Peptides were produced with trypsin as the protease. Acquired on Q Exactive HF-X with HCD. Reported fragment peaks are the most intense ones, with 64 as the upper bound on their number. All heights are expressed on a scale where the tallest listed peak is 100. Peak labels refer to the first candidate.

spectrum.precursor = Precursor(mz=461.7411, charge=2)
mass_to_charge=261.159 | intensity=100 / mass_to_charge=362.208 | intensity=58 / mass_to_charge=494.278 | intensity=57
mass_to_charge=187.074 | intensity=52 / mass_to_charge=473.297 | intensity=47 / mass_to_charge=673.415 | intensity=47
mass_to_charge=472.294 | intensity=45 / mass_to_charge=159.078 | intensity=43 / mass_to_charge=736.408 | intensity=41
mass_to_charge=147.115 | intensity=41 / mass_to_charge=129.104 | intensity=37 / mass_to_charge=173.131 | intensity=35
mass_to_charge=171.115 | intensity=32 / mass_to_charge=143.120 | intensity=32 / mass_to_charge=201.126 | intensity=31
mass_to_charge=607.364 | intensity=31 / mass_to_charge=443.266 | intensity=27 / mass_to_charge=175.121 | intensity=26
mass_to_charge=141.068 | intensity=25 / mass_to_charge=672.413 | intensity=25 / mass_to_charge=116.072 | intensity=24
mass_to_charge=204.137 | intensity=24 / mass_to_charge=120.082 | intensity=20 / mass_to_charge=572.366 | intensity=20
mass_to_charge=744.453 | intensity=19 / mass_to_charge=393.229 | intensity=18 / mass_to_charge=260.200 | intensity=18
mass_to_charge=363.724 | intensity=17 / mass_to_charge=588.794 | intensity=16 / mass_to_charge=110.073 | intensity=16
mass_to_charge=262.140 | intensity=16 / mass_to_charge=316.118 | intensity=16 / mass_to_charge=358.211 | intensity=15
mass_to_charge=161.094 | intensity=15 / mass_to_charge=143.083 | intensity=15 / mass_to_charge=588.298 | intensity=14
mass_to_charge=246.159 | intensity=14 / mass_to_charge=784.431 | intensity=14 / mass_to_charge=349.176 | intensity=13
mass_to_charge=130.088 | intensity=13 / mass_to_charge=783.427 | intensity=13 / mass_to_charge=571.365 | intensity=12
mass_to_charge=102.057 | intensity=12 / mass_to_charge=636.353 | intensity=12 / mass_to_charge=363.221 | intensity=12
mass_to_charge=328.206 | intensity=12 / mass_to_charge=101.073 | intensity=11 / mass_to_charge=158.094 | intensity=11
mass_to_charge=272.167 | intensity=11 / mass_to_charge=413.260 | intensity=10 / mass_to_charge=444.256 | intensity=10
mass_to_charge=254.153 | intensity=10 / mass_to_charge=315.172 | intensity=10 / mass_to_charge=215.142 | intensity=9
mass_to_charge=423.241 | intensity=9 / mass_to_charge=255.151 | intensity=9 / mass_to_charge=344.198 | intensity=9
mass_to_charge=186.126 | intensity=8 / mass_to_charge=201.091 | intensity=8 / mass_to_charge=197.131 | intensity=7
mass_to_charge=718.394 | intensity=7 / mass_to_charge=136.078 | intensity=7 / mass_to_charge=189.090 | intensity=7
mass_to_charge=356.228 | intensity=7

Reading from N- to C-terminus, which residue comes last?
Arginine, i.e. R.

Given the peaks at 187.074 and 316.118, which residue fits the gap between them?
Gap: 129.044 | Match: glutamate (E) | Residue mass: 129.043

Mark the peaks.
y1 +R 175.121, y2 +A 246.159, y3 +F 393.229, y4 +T 494.278, y5 +I 607.364, y6 +E 736.408, b2 +GE 187.074, b3 +E 316.118, y1-NH3 158.094, y6-H2O 718.394, a2 159.078, imm E 102.057, imm F 120.082

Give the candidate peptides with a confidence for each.
GEEITFAR
Confidence: 0.99

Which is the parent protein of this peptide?
Type IA DNA topoisomerase (KII88_09275, A0AB35G2K4, Leuconostoc gelidum), residues 626 to 633; the same sequence is also encoded elsewhere (other genes: 2).

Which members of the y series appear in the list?
y1, y2, y3, y4, y5 and y6.

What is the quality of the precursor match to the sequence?
Referenced to the computed m/z of 461.7351, the error is +13.1 ppm.

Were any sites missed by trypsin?
Zero.